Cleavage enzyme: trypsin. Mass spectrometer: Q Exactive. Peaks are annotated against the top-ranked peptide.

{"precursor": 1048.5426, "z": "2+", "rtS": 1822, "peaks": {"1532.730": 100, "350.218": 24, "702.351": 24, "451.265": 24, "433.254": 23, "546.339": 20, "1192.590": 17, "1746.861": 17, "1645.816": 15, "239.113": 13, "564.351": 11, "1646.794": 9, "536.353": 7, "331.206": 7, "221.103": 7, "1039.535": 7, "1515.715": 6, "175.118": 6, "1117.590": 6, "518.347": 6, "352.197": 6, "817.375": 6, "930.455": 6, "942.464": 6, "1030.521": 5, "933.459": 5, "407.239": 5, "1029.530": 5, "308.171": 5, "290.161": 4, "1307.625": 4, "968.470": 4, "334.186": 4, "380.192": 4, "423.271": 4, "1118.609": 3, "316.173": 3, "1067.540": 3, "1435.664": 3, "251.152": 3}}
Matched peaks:
mz,ion
175.118,y1
221.103,internal HT-H2O
239.113,internal HT
331.206,y3
334.186,internal LHT-H2O
350.218,b3
352.197,internal LHT
423.271,a4
433.254,b4-H2O
451.265,b4
536.353,a5
546.339,b5-H2O
564.351,b5
702.351,y6
817.375,y7
930.455,y8
933.459,y16-H2O^2+
942.464,y16^2+
1029.530,y9
1039.535,precursor-H2O^2+
1067.540,b9
1192.590,y10
1307.625,y11
1515.715,y13-NH3
1532.730,y13
1645.816,y14
1746.861,y15
Sequences that fit:
1) VLHTLPQDYVIDNQEGVR: secure
Monoisotopic mass: 2095.0698 Da; Mass error: +0.4 ppm; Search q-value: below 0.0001